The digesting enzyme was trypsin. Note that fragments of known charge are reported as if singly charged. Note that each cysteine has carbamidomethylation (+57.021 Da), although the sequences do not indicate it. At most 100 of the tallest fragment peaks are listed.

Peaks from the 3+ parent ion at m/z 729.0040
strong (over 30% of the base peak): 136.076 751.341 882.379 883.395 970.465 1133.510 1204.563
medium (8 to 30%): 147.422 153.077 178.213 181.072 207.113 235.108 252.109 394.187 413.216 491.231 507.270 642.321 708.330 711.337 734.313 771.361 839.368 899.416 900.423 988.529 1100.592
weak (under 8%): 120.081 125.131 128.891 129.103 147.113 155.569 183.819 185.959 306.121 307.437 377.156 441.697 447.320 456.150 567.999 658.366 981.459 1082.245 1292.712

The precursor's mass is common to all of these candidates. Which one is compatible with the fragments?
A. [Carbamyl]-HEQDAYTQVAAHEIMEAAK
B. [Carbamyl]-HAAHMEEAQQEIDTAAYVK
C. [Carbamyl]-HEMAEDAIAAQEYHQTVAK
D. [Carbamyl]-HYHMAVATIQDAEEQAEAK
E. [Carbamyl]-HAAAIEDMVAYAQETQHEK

[Carbamyl]-HAAAIEDMVAYAQETQHEK, choice E. Matching b and y ions: 2 for A, 3 for B, 2 for C, 2 for D and 18 for E.

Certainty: 0.85
Peak assignments: {"129.103": "y(1)-H2O", "136.076": "immonium Y", "147.113": "y(1)", "153.077": "a(1)", "181.072": "b(1)", "207.113": "y(3) 2+", "235.108": "internal-AY", "252.109": "b(2)", "394.187": "b(4)", "413.216": "y(3)", "441.697": "b(8) 2+", "491.231": "b(9) 2+", "507.270": "b(5)", "642.321": "y(5)", "751.341": "b(7)", "771.361": "y(6)", "882.379": "b(8)", "899.416": "y(7)", "900.423": "y(7) isotope", "970.465": "y(8)", "981.459": "b(9)", "1133.510": "y(9)", "1204.563": "y(10)"}